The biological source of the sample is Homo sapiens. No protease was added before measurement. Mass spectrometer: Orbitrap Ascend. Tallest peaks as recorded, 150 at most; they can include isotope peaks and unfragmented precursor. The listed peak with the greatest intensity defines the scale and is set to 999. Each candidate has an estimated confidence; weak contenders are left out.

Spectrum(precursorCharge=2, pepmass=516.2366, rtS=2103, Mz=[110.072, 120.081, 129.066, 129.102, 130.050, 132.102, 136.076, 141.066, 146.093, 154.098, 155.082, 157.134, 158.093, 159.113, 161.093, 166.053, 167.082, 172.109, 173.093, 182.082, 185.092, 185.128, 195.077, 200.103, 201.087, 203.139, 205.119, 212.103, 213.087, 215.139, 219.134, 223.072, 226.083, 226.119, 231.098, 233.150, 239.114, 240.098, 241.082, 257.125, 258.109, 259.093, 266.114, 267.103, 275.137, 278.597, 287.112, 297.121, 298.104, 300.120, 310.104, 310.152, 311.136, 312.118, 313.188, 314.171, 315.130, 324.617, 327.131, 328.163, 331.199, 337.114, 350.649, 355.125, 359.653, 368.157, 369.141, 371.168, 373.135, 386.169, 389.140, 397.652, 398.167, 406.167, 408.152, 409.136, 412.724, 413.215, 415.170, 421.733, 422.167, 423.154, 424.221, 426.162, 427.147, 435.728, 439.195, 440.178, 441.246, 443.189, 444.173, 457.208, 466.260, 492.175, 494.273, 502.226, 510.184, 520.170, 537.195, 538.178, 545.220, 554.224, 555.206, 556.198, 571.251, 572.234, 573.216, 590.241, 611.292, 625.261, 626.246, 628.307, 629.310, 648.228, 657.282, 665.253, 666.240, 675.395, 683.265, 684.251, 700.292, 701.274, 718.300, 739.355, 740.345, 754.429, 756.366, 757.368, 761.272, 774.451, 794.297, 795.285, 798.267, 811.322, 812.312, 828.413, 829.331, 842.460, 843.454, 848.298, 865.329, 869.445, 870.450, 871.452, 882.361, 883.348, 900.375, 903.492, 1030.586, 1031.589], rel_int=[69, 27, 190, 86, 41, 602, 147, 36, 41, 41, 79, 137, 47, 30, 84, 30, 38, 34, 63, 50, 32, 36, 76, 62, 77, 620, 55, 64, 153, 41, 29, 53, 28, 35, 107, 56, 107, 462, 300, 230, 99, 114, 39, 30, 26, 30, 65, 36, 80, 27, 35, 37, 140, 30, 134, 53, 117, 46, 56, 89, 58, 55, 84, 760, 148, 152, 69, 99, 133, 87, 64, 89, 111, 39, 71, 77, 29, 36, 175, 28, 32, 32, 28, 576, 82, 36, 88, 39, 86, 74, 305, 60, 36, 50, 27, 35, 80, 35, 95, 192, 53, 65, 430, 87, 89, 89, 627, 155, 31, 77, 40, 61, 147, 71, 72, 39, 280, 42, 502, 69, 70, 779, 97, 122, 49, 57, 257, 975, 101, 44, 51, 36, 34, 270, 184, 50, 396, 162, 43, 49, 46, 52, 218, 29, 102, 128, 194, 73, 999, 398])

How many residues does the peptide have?
9 amino acid residues.

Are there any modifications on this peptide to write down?
No, there is none to report.

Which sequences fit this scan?
* EENAEQQAL (high, 99%)

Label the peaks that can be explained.
701.274  b6
355.125  b3-H2O
573.216  b5
203.139  y2
132.102  y1
426.162  b4-H2O
683.265  b6-H2O
240.098  int. EQ-H2O
555.206  b5-H2O
829.331  b7
444.173  b4
241.082  b2-H2O
811.322  b7-H2O
257.125  int. QQ
900.375  b8
812.312  b7-NH3
368.157  int. EQQ-H2O
313.188  y3-H2O
373.135  b3
883.348  b8-NH3
315.130  int. ENA
259.093  b2
231.098  a2
882.361  b8-H2O
258.109  int. EQ
328.163  int. QQA
386.169  int. EQQ
441.246  y4-H2O
427.147  b4-NH3
201.087  int. AE
443.189  int. NAEQ
684.251  b6-NH3
173.093  int. AE-CO
200.103  int. QA
457.208  int. AEQQ
331.199  y3
545.220  a5
314.171  y3-NH3
185.128  y2-H2O
297.121  int. ENA-H2O
172.109  int. QA-CO